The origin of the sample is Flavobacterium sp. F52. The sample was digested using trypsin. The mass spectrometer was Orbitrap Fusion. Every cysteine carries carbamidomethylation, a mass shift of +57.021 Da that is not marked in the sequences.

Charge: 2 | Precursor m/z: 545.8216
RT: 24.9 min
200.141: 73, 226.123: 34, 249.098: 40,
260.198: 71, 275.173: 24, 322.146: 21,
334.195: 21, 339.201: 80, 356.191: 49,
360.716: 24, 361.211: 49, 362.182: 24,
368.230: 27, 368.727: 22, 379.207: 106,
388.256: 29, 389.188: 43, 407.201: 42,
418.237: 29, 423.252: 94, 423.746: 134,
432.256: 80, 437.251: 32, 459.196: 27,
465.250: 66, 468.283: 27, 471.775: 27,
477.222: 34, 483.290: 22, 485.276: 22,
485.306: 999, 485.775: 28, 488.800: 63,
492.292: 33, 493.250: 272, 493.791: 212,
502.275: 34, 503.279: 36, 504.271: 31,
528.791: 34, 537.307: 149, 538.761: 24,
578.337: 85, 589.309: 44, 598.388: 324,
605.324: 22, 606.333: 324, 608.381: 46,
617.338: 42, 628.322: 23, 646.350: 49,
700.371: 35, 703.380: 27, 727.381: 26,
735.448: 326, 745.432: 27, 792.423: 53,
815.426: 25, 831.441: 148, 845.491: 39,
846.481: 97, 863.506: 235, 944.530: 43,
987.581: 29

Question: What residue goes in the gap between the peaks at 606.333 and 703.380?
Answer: The two peaks differ by 97.047; this matches proline (P), residue mass 97.053.

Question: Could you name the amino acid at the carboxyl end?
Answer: The residue is lysine (K).

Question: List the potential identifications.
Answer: NLQHIPQIK
Reliability: 99%

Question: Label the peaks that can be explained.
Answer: a2 = 200.141, y2 = 260.198, internal IPQ = 339.201, b3 = 356.191, y6++ = 368.230, internal LQH = 379.207, y3 = 388.256, y7-NH3++ = 423.746, y7++ = 432.256, y4-NH3 = 468.283, y4 = 485.306, y8++ = 488.800, internal LQHI = 492.292, b4 = 493.250, precursor-NH3++ = 537.307, a5 = 578.337, b5-NH3 = 589.309, y5 = 598.388, b5 = 606.333, b6 = 703.380, y6 = 735.448, b7 = 831.441, y7-NH3 = 846.481, y7 = 863.506, b8 = 944.530

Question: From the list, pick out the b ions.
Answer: b3, b4, b5, b6, b7 and b8.